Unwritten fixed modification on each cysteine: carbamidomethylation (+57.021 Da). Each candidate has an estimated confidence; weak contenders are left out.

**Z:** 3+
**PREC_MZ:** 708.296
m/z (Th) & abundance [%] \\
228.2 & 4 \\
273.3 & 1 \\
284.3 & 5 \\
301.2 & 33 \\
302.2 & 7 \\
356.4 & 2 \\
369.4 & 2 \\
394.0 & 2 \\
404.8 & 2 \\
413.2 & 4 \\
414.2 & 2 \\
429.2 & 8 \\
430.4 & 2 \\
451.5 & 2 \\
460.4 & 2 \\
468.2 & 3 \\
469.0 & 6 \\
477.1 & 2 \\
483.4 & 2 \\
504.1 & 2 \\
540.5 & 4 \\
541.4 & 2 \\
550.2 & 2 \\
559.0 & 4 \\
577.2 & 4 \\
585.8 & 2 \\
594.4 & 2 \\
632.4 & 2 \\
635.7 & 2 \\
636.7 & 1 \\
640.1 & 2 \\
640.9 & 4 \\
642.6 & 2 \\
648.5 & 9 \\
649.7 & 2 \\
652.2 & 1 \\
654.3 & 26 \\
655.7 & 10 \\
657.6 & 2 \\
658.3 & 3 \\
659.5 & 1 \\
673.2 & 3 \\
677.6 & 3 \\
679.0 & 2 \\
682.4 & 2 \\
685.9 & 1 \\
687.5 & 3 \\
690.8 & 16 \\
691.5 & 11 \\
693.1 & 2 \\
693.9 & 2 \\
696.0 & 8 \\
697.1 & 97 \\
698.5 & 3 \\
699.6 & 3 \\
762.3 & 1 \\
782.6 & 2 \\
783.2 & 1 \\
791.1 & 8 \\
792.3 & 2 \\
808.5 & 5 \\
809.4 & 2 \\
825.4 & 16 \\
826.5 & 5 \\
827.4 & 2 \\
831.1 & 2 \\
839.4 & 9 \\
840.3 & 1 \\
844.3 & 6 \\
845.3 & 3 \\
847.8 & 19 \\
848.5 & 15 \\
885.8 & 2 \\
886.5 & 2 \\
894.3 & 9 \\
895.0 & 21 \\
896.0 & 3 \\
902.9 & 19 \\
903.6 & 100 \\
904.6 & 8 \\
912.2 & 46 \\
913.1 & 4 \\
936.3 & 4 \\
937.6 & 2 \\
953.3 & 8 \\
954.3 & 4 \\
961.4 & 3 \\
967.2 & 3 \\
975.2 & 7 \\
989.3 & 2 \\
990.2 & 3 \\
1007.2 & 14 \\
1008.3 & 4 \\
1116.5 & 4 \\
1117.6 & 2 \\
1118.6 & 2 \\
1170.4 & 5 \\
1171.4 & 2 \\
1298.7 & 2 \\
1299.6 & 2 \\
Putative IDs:
1) YHQNGDEYYQNGNGNGHR	99%
PTMs: none
Molecular formula: C88H119N31O32
Theoretical neutral mass: 2121.8637 Da
Protein match: Os07g0603100 protein (Os07g0603100, A3BLY1)
Position in protein: 510-527
Organism: Oryza sativa
Ions assigned:
  654.3 y(6)+
  825.4 y(8)+
  413.2 y(8)++
  953.3 y(9)+
  1116.5 y(10)+
  559.0 y(10)++
  791.1 y(14)++
  847.8 y(15)++
  912.2 y(16)++
  301.2 b(2)+
  429.2 b(3)+
  844.3 b(7)+
  1007.2 b(8)+
  1170.4 b(9)+
  649.7 b(10)++
  696.0 y(12)-H2O++
  902.9 y(16)-H2O++
  430.4 b(3)+ isotope
  826.5 y(8)+ isotope
  845.3 b(7)+ isotope
  954.3 y(9)+ isotope
  1008.3 b(8)+ isotope
  1117.6 y(10)+ isotope
  1171.4 b(9)+ isotope

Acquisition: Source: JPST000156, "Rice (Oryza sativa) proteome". Species sampled: Oryza sativa. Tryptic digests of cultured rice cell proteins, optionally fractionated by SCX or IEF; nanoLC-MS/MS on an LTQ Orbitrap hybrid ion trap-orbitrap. Sample conditions: material: undifferentiated cultured cells; extract: tryptic digest; fraction: IEF fraction 4. The protease here was trypsin. MS used: LTQ Orbitrap. Fragment tolerance: 0.5 m/z.